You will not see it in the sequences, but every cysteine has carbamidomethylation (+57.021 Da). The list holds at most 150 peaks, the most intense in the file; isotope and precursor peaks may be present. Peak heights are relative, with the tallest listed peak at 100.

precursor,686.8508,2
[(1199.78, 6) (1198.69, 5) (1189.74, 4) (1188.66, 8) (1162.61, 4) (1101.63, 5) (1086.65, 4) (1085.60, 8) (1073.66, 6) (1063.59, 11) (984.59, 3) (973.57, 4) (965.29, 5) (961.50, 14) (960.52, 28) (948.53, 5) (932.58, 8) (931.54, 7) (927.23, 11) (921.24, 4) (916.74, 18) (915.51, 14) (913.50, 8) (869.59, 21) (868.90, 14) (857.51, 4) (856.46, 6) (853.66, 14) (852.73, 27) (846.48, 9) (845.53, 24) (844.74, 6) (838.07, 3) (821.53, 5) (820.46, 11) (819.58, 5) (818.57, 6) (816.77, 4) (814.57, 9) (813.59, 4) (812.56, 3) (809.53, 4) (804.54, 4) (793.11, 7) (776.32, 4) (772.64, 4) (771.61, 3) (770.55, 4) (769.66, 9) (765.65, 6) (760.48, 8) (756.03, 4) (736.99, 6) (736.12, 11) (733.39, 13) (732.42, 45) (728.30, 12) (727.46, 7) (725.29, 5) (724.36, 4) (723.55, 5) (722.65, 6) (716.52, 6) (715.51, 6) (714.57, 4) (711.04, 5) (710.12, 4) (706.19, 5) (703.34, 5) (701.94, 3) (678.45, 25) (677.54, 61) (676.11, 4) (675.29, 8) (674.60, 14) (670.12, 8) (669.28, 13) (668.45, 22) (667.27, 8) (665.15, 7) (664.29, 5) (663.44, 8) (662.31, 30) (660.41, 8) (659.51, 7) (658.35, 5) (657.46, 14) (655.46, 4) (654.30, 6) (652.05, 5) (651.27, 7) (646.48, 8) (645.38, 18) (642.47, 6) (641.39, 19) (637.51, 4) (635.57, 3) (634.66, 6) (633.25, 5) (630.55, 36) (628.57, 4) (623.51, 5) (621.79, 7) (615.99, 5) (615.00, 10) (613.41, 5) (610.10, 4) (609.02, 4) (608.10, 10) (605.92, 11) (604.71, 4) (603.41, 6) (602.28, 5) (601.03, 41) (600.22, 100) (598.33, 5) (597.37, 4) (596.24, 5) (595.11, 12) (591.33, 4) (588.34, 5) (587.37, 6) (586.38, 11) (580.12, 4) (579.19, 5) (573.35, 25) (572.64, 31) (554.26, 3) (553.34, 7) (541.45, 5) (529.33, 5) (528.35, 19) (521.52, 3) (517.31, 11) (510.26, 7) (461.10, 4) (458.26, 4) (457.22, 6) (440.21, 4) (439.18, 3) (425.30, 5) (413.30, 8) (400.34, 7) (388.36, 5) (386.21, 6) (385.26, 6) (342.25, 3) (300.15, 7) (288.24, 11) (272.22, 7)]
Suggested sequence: LADLDLSQNDLR
Reliability: 99%
Other candidates: none found
Modifications: none
Chemical formula: C57H97N17O22
Intensity explained: 30%
Cleavages seen: 10 of 11
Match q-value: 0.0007
Taxon: Chlamydomonas reinhardtii
Precursor neutral mass: 1371.687 Da
Residues whose order the peaks leave open: N9-D10
Assigned peaks: 272.22 -> a3; 288.24 -> y2; 300.15 -> b3; 413.30 -> b4; 510.26 -> b5-H2O; 517.31 -> y4; 528.35 -> b5; 529.33 -> b5+i; 595.11 -> y10(2+); 630.55 -> y11(2+); 641.39 -> b6; 642.47 -> b6+i; 645.38 -> y5; 646.48 -> y5+i; 677.54 -> prec-H2O(2+); 728.30 -> b7; 732.42 -> y6; 733.39 -> y6+i; 845.53 -> y7; 846.48 -> y7+i; 856.46 -> b8; 857.51 -> b8+i; 960.52 -> y8; 961.50 -> y8+i; 1073.66 -> y9; 1085.60 -> b10; 1086.65 -> b10+i; 1188.66 -> y10; 1189.74 -> y10+i; 1198.69 -> b11

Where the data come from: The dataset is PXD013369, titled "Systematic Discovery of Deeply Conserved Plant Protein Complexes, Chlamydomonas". Organism(s): Chlamydomonas reinhardtii. Recorded for this sample: run type: fraction series; strain: UTEX 2337 (cell wall-less); material: whole cells; extract: nuclear extract (CelLytic PN kit); method: size exclusion fractionation (BioSep-SEC-s4000), Orbitrap Fusion; fraction: 34. Enzymatic digestion was performed using trypsin. Fragment tolerance: 0.5 m/z.